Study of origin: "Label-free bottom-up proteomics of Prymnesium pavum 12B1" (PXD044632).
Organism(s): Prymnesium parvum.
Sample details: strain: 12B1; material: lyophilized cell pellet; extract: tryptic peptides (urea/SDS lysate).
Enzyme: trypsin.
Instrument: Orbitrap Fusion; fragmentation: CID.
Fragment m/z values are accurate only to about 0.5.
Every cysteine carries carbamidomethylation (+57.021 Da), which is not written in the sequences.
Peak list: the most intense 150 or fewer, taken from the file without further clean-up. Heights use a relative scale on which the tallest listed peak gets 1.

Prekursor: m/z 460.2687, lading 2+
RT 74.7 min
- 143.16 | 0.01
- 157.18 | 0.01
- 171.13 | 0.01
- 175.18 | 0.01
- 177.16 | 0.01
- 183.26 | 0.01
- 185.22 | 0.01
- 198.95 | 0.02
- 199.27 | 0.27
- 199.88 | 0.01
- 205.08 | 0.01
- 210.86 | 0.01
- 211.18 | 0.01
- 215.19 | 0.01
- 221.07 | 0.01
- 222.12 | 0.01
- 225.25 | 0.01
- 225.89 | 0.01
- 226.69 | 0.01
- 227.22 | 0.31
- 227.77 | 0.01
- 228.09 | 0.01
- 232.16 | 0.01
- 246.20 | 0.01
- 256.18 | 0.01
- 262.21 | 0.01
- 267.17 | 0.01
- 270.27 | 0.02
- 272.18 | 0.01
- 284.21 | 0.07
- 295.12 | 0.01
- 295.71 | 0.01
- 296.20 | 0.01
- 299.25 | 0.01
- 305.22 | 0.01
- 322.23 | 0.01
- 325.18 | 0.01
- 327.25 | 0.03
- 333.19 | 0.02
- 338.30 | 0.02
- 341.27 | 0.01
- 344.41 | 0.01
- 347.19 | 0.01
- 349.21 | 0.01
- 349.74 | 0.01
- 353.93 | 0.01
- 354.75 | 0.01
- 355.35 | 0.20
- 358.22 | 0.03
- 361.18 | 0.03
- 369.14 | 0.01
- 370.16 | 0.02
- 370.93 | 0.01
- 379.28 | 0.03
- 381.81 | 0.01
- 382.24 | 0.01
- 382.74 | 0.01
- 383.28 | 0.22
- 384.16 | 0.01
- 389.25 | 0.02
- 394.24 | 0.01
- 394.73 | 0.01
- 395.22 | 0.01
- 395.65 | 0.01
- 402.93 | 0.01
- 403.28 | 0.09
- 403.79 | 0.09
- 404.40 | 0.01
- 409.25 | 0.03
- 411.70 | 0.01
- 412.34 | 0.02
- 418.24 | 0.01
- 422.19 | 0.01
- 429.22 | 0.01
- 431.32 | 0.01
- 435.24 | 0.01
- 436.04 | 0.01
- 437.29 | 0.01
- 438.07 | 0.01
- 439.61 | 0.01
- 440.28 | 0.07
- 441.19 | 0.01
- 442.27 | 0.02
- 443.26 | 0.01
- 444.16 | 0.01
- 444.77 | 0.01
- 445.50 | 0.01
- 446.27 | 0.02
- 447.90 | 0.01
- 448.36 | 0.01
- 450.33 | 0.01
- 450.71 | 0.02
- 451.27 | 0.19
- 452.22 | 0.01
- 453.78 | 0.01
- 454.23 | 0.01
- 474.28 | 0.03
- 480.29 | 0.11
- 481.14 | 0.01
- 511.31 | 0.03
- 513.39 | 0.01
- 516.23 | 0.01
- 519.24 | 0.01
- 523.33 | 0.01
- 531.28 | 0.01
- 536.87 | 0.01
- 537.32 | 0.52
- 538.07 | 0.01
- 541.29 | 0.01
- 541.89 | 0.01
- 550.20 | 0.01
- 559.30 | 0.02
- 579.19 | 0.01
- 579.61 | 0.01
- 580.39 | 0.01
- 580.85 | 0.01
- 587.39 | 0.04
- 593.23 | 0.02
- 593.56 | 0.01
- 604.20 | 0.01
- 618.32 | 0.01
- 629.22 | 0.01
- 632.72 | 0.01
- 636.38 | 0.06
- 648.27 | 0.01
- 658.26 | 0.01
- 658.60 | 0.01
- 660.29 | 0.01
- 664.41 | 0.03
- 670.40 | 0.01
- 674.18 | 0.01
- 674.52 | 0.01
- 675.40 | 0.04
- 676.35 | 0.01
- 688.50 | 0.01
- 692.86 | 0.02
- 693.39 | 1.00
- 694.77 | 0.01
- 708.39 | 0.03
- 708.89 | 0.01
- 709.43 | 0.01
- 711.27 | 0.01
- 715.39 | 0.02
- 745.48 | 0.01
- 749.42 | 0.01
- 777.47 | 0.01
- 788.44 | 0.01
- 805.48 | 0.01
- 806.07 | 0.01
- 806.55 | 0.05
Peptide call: AALALAFSR 90%
PTMs: none | Chemical formula: C42H70N12O11 | Explained intensity: 12% | Backbone bonds with an ion: 5 of 8 | From protein: Rubisco LSMT substrate-binding domain-containing protein (AB1Y20_015002, A0AB34K199) | Residues: 212-220 | Protein's organism: Prymnesium parvum
Peak assignments: y3 at 409.25 | y4 at 480.29 | y6 at 664.41 | y7^2 at 389.25 | b4 at 327.25 | b5 at 440.28 | b6 at 511.31 | a5 at 412.34 | p-H2O^2 at 451.27 | b5+i at 441.19 | y4+i at 481.14